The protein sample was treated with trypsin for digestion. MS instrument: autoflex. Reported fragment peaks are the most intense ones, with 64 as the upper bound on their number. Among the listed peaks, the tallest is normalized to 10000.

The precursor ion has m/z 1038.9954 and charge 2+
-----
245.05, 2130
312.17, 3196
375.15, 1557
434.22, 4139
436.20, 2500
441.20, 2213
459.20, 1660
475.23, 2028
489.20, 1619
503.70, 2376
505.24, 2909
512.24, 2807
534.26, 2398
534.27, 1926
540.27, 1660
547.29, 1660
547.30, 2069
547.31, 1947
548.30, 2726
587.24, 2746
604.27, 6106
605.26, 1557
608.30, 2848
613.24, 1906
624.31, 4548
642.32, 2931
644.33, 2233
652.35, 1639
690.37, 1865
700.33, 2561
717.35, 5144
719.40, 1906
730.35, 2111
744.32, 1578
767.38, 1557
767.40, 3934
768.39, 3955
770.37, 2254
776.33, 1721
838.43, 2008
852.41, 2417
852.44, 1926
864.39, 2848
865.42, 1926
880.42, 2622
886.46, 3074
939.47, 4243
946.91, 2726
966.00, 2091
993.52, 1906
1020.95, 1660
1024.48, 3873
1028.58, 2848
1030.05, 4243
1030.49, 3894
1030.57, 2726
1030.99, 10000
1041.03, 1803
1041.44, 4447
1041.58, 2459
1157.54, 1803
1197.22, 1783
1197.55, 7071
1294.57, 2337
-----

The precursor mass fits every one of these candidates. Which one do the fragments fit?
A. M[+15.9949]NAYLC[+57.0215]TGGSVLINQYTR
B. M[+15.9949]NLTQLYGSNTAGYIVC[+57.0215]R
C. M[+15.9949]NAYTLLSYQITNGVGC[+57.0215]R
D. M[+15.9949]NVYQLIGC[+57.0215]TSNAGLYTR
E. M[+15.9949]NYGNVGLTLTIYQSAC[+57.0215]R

(B)
Counting the matched b and y ions gives 1 for A, 10 for B, 0 for C, 0 for D and 0 for E.

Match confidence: 99%
Annotation: 434.22 [y3 +VC[+57.0215]R], 547.30 [y4 +I], 767.38 [y6 +GY], 838.43 [y7 +A], 939.47 [y8 +T], 1197.55 [y11 +GSN], 604.27 [b5], 717.35 [b6 +L], 880.42 [b7 +Y], 1024.48 [b9 +GS], 540.27 [b5-CH4SO], 700.33 [b6-NH3], 1030.49 [precursor-NH3²⁺]